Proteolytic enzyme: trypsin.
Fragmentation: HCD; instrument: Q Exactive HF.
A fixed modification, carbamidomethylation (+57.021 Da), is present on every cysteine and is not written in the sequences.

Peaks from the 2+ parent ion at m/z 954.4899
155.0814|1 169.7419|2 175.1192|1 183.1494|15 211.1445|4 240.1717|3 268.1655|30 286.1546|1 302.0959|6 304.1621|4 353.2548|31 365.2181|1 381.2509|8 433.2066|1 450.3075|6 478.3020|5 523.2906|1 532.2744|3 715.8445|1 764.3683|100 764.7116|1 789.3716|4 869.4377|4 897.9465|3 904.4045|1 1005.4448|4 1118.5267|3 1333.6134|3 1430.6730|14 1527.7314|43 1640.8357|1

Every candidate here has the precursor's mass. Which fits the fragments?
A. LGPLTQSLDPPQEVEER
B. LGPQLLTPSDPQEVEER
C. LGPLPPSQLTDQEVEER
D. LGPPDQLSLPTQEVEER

C
Matching the b and y ions to the spectrum gives 12 for A, 9 for B, 19 for C and 10 for D.

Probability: 99%
Interpreted peaks: 764.3683 (y13++), 1527.7314 (y13), 353.2548 (a4), 268.1655 (b3), 183.1494 (int. PL-CO), 1430.6730 (y12), 381.2509 (b4), 450.3075 (a5), 478.3020 (b5), 789.3716 (y6), 304.1621 (y2), 869.4377 (y15++), 211.1445 (int. PL), 1005.4448 (y8), 240.1717 (a3), 897.9465 (y16++), 1118.5267 (y9), 532.2744 (y4), 1333.6134 (y11), 286.1546 (y2-H2O), 715.8445 (y12++), 155.0814 (int. GP), 433.2066 (y3), 523.2906 (int. PPSQL), 175.1192 (y1), 365.2181 (int. GPLP), 904.4045 (y7), 1640.8357 (y14)